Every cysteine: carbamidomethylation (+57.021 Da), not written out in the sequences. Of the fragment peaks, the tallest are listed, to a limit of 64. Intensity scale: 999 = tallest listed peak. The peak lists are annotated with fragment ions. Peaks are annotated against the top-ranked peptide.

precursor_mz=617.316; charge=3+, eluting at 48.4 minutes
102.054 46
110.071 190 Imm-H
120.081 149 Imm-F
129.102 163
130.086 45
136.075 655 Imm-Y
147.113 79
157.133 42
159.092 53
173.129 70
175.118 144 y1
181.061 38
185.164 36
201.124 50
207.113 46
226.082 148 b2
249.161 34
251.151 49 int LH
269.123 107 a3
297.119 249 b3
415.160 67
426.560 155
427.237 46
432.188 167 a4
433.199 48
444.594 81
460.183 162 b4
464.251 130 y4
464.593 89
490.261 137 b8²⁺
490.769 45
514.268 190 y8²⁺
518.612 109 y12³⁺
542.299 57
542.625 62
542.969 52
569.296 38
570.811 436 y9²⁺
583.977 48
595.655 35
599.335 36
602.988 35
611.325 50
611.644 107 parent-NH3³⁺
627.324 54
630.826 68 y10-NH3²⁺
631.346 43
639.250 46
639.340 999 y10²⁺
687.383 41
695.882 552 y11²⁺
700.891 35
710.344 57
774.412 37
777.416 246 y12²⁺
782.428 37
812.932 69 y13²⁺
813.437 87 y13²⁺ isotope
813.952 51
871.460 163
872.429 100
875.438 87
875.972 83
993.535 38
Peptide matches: {"(pyro)-QNAYLHLRPFYSTTR": 0.99}
PTMs: cyclisation to pyroglutamate on the N-terminus
Molecular formula: C85H124N24O23
Matched intensity: 67%
Bonds covered: 9 of 14

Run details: Species sampled: Homo sapiens. How were the ions fragmented? By HCD.